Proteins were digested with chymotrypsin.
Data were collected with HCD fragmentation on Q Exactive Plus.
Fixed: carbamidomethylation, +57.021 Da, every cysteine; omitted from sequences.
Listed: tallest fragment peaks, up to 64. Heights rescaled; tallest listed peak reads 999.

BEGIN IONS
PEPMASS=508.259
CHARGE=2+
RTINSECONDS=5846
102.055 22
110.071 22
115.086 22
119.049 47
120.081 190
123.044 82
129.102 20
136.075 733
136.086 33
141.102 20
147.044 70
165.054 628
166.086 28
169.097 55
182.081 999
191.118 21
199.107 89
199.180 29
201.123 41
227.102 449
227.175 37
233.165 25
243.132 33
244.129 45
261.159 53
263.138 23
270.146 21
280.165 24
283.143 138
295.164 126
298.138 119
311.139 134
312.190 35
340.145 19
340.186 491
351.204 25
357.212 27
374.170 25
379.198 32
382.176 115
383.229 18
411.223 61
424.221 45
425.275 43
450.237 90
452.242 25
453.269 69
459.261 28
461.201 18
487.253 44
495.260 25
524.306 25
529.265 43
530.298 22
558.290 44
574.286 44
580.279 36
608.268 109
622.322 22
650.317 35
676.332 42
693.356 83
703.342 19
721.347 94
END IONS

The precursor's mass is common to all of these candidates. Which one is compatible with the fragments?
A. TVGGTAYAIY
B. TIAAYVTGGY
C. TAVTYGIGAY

Answer: A
Matched b and y ions per candidate: 7 for A, 2 for B and 1 for C.

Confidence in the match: 95%
Other possibilities: FYAPELLY: 5%
Interpreted peaks (top candidate): 182.081 y(1), 136.075 imm Y, 295.164 y(2), 721.347 b(8), 693.356 a(8), 487.253 b(6), 529.265 y(4), 201.123 b(2), 650.317 b(7), 622.322 a(7), 703.342 b(8)-H2O